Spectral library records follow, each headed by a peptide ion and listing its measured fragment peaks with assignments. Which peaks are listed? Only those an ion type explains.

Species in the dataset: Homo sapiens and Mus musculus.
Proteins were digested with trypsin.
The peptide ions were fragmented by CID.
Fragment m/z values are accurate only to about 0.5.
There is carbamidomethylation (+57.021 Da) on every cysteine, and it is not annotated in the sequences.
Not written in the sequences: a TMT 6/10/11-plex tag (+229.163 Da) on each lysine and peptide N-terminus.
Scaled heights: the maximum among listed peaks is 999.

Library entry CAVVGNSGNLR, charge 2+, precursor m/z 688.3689
362.1 194 a(1)
390.2 404 b(1)
433.1 196 a(2)
459.3 90 y(4)
461.2 483 b(2)
462.2 92 b(2) isotope
532.3 139 a(3)
560.2 873 b(3)
561.3 191 b(3) isotope
659.3 813 b(4)
660.1 222 b(4) isotope
679.5 999 precursor-H2O++
716.3 101 b(5)
717.2 527 y(7)
718.2 86 y(7) isotope
816.3 638 y(8)
817.3 154 y(8) isotope
830.4 88 b(6)
915.5 393 y(9)
916.5 209 y(9) isotope
986.4 477 y(10)
987.6 169 y(10) isotope
1088.5 172 b(9)
1201.6 167 b(10)
1202.7 108 b(10) isotope
P(correct): 99%